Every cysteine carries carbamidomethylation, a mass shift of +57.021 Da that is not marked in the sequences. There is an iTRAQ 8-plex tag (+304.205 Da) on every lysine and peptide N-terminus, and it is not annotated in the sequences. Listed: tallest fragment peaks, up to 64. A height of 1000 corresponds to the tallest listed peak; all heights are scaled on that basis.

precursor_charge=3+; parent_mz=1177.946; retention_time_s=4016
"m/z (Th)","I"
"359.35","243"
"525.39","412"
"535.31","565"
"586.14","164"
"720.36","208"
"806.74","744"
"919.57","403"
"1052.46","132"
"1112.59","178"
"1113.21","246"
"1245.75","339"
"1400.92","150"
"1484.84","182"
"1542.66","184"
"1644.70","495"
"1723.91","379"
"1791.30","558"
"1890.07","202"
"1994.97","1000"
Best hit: ETVATLSQIPVSIFVTGDSGNGM(ox)SSFINALR, probability 0.90
Modifications: oxidation on M23
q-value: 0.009
Neutral mass: 3530.816 Da
Order not shown by the fragments: E1-T2, V3-T5, S7-F14, T16-G17, D18-F26, I27-N28, A29-R31
Annotated peaks: 359.35 -> y3; 586.14 -> y5; 1484.84 -> y14; 535.31 -> b2; 806.74 -> b5; 919.57 -> b6; 1791.30 -> b14; 1890.07 -> b15

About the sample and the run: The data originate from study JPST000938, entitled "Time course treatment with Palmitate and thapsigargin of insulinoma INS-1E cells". The sample analysed here came from Rattus rattus. Conditions of this sample: material: INS-1E insulinoma cells; strain: INS-1E. Enzyme used for proteolysis: trypsin. Precursors were fragmented using CID; instrument: LTQ Orbitrap Velos. Fragment m/z values are accurate only to about 0.5.